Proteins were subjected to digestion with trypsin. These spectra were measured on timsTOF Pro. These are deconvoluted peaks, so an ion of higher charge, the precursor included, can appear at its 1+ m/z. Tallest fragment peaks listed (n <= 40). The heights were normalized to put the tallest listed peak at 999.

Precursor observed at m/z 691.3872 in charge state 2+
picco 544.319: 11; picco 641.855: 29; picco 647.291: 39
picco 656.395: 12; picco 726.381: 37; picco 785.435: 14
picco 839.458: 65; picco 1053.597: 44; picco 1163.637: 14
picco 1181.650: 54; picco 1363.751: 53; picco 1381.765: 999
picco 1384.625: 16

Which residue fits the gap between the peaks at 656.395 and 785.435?
Measured gap 129.040 versus residue mass 129.043: a match to glutamate (E).

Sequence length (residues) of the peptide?
11 residues long.

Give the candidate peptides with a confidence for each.
VTQK(+86.04)LEEALHK (confidence 0.90)

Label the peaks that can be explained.
- parent, 1381.765
- y(7), 839.458
- y(9), 1181.650
- y(8), 1053.597
- y(6), 726.381
- y(10)++, 641.855
- y(9)-H2O, 1163.637
- b(6), 785.435
- b(5), 656.395

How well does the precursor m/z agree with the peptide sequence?
Theoretical m/z = 691.3879, thus error = -1.0 ppm.

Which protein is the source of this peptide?
Sorting nexin-18 (Snx18, Q91ZR2), residues 600 to 610.